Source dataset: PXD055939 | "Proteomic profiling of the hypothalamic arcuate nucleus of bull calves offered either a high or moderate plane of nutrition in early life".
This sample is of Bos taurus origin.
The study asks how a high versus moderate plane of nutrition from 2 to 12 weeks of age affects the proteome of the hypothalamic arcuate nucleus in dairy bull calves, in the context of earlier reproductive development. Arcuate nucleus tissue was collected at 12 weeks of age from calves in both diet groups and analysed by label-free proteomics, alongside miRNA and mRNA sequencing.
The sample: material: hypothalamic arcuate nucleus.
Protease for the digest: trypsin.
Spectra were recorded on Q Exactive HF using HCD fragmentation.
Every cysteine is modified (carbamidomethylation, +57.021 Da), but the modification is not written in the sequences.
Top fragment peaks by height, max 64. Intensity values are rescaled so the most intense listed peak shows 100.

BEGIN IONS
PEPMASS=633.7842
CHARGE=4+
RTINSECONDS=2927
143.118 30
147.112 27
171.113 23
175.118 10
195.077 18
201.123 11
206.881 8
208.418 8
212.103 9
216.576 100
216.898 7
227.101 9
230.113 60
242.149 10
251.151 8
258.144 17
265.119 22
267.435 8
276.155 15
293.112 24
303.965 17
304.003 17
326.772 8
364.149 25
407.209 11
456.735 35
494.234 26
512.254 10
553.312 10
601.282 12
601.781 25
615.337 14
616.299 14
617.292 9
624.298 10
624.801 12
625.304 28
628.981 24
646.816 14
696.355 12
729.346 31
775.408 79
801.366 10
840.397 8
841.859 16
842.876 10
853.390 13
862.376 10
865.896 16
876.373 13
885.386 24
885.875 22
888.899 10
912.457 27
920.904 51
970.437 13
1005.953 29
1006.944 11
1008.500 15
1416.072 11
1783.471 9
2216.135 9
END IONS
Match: TQYEAVASSNM[Oxidation]HEAEEWYRSK
Certainty: 90%
Precursor mass error: +2.1 ppm; Cleavages seen: 8 of 20; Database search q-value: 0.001; Precursor neutral mass: 2531.108 Da; Order not fixed by the main ion series: T1-Q2, Y3-E4, S9-W17, Y18-S20
Peaks accounted for: y1 147.112, b2-H2O 212.103, b2 230.113, internal-AVA 242.149, internal-VAS 258.144, internal-YEA 364.149, y4 553.312, y13 2+ 841.859, y14-H2O 2+ 876.373, y14 2+ 885.386, y15-CH4SO 2+ 888.899, y15 2+ 920.904, y16 2+ 970.437, y17 2+ 1005.953